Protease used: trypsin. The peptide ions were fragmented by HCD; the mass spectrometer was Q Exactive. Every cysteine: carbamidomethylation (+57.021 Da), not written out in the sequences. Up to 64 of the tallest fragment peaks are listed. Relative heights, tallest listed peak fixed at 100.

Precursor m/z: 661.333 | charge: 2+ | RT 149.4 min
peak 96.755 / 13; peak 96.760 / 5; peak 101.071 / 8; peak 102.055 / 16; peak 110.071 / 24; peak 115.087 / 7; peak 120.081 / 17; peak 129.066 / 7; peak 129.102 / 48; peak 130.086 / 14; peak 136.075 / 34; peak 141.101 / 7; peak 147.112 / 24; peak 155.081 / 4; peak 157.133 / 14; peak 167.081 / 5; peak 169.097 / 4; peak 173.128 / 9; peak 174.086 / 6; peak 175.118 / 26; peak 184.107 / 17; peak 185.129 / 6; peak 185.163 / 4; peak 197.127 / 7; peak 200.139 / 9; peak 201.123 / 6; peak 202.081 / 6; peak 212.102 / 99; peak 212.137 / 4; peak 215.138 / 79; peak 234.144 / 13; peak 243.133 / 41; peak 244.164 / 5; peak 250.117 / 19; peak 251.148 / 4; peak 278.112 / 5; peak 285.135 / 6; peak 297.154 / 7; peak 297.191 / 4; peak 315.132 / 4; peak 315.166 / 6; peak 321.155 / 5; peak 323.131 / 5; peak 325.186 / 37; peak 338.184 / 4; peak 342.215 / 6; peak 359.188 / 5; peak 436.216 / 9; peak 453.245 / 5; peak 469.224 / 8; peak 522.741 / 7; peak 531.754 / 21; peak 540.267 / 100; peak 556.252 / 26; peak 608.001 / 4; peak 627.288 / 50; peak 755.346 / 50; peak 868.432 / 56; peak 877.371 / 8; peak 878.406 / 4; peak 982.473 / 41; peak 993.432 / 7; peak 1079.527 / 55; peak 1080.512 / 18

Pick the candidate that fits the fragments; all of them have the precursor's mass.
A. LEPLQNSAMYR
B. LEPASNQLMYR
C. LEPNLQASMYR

Answer: C
The b and y ion matches total 8 for A, 7 for B and 11 for C.

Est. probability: 0.99
Identified fragments: y1+ = 175.118, y2+ = 338.184, y3+ = 469.224, y4+ = 556.252, y5+ = 627.288, y6+ = 755.346, y7+ = 868.432, y8+ = 982.473, y9+ = 1079.527, y9++ = 540.267, b2+ = 243.133, y2-NH3+ = 321.155, y9-NH3++ = 531.754, b4-H2O+ = 436.216, a2+ = 215.138, internal-PN-CO = 184.107, internal-PN = 212.102, internal-PNL = 325.186, internal-PNLQ = 453.245, immonium Q = 101.071, immonium E = 102.055, immonium Y = 136.075